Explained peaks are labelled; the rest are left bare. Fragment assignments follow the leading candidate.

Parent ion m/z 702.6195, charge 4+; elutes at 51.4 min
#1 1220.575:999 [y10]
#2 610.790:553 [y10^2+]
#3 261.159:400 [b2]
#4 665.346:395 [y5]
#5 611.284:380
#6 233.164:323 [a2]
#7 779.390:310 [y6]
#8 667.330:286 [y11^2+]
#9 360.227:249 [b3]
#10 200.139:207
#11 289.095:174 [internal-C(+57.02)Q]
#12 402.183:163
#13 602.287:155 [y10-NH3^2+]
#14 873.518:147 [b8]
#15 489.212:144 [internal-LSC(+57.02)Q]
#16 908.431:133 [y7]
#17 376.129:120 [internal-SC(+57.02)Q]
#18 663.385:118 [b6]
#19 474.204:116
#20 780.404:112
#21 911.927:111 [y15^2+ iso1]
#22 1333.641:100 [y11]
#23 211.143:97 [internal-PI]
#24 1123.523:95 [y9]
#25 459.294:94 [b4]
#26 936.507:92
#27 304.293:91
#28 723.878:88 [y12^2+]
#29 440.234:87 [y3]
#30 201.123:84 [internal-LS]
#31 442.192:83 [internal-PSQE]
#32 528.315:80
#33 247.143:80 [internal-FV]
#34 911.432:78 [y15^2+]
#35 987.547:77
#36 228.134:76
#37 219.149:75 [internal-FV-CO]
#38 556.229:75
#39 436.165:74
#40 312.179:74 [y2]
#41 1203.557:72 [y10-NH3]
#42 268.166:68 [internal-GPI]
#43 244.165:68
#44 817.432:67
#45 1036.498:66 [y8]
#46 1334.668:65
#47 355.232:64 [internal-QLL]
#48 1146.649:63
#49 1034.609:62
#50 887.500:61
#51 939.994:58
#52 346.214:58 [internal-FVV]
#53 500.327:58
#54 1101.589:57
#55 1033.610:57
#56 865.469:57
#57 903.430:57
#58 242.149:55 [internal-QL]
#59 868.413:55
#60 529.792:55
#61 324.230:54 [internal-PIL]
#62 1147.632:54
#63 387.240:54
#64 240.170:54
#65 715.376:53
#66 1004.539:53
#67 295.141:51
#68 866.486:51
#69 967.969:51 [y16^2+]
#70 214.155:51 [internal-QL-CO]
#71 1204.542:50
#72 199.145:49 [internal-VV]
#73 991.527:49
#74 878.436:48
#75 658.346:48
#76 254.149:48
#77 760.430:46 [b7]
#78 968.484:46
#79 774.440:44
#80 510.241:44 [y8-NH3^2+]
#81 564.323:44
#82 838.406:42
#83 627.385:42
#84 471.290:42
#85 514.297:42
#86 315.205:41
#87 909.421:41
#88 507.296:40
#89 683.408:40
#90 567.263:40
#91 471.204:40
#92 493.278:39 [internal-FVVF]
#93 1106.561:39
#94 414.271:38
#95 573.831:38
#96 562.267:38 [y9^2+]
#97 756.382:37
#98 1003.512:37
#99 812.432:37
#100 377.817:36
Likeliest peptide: IFVVFGPILSC(+57.02)QLLPSQENPQQHR (confidence 0.99)
Elemental formula: C127H199N35O35S
Calculated monoisotopic mass: 2806.4589 Da
Precursor error: -3.5 ppm
Bonds covered: 17 of 23
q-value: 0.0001
From protein: RNA recognition motif-containing protein (TGGT1_202770, A0A125YTZ9)
Position in protein: 268-291
Neutral mass: 2806.449 Da

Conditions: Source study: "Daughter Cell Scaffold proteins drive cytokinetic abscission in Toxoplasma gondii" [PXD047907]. In terms of species, the sample is from Toxoplasma gondii GT1. Recorded for this sample: material: tachyzoites. The protease here was trypsin. Spectra were acquired on Q Exactive.